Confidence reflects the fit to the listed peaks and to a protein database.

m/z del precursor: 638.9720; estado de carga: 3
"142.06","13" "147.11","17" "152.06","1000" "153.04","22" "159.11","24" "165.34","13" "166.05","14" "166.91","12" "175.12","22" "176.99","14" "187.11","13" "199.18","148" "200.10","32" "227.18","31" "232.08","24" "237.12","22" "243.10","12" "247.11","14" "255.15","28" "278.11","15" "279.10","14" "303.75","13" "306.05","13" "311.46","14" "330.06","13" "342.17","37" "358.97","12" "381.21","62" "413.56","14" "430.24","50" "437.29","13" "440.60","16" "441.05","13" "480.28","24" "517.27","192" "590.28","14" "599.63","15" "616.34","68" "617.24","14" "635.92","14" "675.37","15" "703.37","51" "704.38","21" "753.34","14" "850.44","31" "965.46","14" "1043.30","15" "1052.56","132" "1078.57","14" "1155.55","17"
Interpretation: LQNM[+15.9949]GINYDFSVSGTPR
Assignment confidence: 90%
Mods: oxidation on M4
Formula: C82H127N23O28S
Calculated monoisotopic mass: 1913.8942 Da
Precursor mass error: +0.0 ppm
Share of listed intensity explained: 19%
Backbone bonds with an ion: 7 of 16
Source protein: RRM domain-containing protein (nifk-1, Q22135)
Protein's organism: Caenorhabditis elegans
Neutral mass: 1913.894 Da
Residues the ladder does not order: L1-Y8, G14-P16
Identified fragments:
y1 +R	175.12
y4 +GTP	430.24
y5 +S	517.27
y6 +V	616.34
y7 +S	703.37
y8 +F	850.44
y9 +D	965.46
y2-NH3	255.15

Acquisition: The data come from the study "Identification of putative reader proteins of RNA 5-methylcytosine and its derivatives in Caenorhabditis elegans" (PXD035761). The sample material stems from Caenorhabditis elegans. The sample was digested using trypsin. The data come from Q Exactive. Processing: isotope clusters collapsed and converted to charge 1; other peaks left as measured.